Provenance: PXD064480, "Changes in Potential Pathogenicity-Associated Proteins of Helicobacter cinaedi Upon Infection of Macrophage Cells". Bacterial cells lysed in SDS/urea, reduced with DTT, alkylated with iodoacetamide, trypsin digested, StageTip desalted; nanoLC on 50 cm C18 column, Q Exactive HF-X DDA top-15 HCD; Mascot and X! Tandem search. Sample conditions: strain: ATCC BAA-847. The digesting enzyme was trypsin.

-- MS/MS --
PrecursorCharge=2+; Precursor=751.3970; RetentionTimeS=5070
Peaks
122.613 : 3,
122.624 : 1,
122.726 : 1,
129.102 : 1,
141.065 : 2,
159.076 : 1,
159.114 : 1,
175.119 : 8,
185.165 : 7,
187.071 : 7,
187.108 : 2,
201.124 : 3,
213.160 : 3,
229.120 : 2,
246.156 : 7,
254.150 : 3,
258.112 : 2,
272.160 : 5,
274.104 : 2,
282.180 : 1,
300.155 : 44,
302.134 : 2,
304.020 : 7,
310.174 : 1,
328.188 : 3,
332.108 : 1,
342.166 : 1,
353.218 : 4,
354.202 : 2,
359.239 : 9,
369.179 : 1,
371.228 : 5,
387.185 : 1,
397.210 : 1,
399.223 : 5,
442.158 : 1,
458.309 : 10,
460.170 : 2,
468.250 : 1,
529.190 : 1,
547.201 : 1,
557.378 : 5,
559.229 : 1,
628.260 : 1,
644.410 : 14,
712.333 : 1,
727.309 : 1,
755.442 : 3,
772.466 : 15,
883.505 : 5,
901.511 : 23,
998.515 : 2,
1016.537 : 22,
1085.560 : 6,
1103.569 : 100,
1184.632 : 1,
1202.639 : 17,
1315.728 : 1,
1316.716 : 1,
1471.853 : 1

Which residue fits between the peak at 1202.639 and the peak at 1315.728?
It works out to 113.089, which fits leucine or isoleucine (L/I) (residue mass 113.084).

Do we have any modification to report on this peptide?
Negative.

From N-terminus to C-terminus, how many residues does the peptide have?
Residue count: 14.

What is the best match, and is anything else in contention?
1) ADLVSDEQSVVLAR - 0.99

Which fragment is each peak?
1103.569  y10+
300.155  b3+
901.511  y8+
1016.537  y9+
1202.639  y11+
772.466  y7+
644.410  y6+
458.309  y4+
359.239  y3+
175.119  y1+
185.165  int. LV-CO
246.156  y2+
187.071  b2+
1085.560  y10-H2O+
272.160  a3+
371.228  a4+
557.378  y5+
883.505  y8-H2O+
399.223  b4+
213.160  int. LV
328.188  int. DLV
201.124  int. DL-CO
755.442  y7-NH3+
187.108  int. VS
460.170  int. SDEQ
302.134  int. VSD
229.120  int. DL
1184.632  y11-H2O+
159.076  a2+
1315.728  y12+
332.108  int. SDE
468.250  b5-H2O+
159.114  int. VS-CO

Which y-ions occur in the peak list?
y1, y2, y3, y4, y5, y6, y7, y8, y9, y10, y11 and y12.